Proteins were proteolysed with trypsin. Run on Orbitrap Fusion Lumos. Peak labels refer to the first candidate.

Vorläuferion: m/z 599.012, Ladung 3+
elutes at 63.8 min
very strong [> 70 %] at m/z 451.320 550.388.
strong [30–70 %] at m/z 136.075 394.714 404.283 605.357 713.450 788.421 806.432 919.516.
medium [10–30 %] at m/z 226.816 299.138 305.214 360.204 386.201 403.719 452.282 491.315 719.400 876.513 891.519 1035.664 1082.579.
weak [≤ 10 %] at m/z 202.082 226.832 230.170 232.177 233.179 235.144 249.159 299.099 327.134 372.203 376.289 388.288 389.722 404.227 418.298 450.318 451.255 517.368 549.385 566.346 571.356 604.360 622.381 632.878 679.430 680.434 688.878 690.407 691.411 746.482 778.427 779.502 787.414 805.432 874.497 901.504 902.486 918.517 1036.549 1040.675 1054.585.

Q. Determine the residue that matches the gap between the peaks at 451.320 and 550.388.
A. A gap of 99.068 fits valine (V), residue mass 99.068.

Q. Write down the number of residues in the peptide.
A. The peptide is 10 residues long.

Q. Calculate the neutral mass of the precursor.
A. First m/z − 1.00728, then × 3: 1794.014 Da.

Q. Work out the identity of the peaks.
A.
ion	m/z
y1 +K[+304.2071]	451.32
y2 +V	550.39
y3 +Y	713.45
y4 +Y	876.51
b1 +[+304.2071]-V	404.28
b2 +S	491.32
b3 +N	605.36
b4 +N	719.40
b5 +S	806.43
b6 +L	919.52
b7 +Y	1082.58
b5-H2O	788.42
b6-H2O	901.50
b6-NH3	902.49
a1	376.29
a6	891.52
a7	1054.59
internal SN	202.08
internal YY-CO	299.14
internal YY	327.13
imm(Y)	136.08
cleaved tag	305.21

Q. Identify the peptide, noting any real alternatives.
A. [+304.2071]-VSNNSLYYVK[+304.2071]
Est. probability: 99%

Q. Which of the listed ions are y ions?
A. y1, y2, y3 and y4.